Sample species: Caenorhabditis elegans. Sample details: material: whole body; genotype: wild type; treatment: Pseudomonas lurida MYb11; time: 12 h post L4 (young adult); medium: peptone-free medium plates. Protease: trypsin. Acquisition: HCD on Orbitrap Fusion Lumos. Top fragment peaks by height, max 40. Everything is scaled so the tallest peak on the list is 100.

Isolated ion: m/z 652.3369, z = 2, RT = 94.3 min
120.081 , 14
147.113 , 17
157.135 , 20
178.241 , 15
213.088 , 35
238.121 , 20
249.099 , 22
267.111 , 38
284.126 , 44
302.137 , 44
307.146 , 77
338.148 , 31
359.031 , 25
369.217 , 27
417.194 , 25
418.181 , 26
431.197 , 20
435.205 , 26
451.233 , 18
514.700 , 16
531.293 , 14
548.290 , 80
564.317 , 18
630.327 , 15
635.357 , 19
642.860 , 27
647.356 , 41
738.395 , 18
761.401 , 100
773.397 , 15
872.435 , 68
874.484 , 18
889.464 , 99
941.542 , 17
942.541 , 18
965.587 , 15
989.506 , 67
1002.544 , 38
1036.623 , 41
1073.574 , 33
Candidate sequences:
- ETAIQNVLQC[Carbamidomethyl]K (0.99)
PTMs: carbamidomethylation on C10
Calculated mass: 1302.6602 Da
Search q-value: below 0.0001
What each peak is: 761.401 = y6, 889.464 = y7, 548.290 = y4, 307.146 = y2, 872.435 = y7-NH3, 302.137 = b3, 284.126 = b3-H2O, 647.356 = y5, 1002.544 = y8, 213.088 = b2-H2O, 1073.574 = y9, 435.205 = y3, 418.181 = y3-NH3, 417.194 = y3-H2O, 147.113 = y1, 630.327 = y5-NH3